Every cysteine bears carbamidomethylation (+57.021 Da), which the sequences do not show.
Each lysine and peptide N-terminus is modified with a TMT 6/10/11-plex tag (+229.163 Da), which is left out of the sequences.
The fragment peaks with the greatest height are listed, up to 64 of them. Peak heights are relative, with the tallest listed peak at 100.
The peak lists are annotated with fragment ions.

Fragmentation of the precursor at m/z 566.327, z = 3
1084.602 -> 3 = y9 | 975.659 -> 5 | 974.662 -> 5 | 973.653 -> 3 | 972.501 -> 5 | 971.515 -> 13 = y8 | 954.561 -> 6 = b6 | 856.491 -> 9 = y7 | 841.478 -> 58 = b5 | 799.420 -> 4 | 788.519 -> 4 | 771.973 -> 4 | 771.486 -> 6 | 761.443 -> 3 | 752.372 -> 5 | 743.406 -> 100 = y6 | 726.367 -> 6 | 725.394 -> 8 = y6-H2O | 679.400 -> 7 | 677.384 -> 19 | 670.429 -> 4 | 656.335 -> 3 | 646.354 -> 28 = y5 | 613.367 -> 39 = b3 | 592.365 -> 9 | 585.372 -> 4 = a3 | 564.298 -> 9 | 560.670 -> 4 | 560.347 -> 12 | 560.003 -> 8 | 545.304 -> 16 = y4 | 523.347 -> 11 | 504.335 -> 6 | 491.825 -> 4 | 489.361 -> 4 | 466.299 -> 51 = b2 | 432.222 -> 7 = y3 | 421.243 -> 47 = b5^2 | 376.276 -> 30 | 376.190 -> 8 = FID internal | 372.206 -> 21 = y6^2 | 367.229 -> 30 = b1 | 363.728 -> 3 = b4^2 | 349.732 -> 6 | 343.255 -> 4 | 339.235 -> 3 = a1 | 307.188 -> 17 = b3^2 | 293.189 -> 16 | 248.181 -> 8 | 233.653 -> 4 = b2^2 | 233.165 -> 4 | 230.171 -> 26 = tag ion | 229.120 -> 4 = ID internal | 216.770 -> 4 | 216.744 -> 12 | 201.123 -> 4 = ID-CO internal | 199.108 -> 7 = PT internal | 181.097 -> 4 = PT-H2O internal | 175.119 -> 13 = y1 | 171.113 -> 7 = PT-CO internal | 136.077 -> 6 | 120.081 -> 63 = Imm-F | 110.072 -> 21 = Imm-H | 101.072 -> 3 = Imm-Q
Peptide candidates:
* HVFIDLPTLQER: 99%
Mods: only the fixed ones | Elemental formula: C75[13C]4H126N19[15N]O21 | Explained intensity: 72% | Residues whose order the peaks leave open: Q10-E11

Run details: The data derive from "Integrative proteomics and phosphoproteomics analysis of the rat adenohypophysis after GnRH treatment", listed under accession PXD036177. The sample analysed here came from Rattus norvegicus. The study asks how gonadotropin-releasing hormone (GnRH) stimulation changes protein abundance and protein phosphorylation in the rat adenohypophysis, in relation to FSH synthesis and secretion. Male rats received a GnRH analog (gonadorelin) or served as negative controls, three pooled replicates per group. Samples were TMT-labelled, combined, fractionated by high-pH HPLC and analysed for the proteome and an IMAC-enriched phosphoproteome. Proteins were proteolysed with trypsin. Spectra were recorded on Q Exactive HF using HCD fragmentation.